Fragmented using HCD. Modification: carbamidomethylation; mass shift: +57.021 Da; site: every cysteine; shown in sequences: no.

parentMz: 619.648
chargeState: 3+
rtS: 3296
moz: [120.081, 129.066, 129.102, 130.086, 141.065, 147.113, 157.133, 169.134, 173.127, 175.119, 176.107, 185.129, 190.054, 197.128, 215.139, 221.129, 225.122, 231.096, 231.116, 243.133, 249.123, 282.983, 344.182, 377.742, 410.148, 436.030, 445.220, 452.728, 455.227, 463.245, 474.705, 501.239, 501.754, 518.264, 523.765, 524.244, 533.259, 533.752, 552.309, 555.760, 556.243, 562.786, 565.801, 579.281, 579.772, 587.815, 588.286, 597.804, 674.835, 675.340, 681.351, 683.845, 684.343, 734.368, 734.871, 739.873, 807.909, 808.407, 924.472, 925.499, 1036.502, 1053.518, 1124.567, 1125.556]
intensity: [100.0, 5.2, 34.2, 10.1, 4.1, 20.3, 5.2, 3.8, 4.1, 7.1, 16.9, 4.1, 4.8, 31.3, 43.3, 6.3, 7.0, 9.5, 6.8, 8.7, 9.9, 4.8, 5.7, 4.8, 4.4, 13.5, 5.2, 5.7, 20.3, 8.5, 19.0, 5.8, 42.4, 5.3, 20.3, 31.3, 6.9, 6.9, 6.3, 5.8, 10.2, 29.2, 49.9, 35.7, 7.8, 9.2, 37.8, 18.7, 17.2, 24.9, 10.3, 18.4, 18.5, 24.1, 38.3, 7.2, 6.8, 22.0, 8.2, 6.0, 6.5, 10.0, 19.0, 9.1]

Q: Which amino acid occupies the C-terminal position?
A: K = lysine.

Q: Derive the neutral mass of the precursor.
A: 1855.922 Da, where the mass equals 3 times (m/z − 1.00728).

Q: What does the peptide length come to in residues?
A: Length: 15 residues.

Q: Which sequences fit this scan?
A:
1. ELFTELAEDKENYKK [confident]

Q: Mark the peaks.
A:
y1+: 147.113
y4+: 552.309
y5+: 681.351
y7+: 924.472
y8+: 1053.518
y9+: 1124.567
y9++: 562.786
y11++: 683.845
y12++: 734.368
y13++: 807.909
b2+: 243.133
y1-H2O+: 129.102
y1-NH3+: 130.086
y8-NH3+: 1036.502
y8-H2O++: 518.264
y11-H2O++: 674.835
y11-NH3++: 675.340
b2-H2O+: 225.122
a2+: 215.139
internal TEL: 344.182
imm F: 120.081
y11++ 13C: 684.343
y12++ 13C: 734.871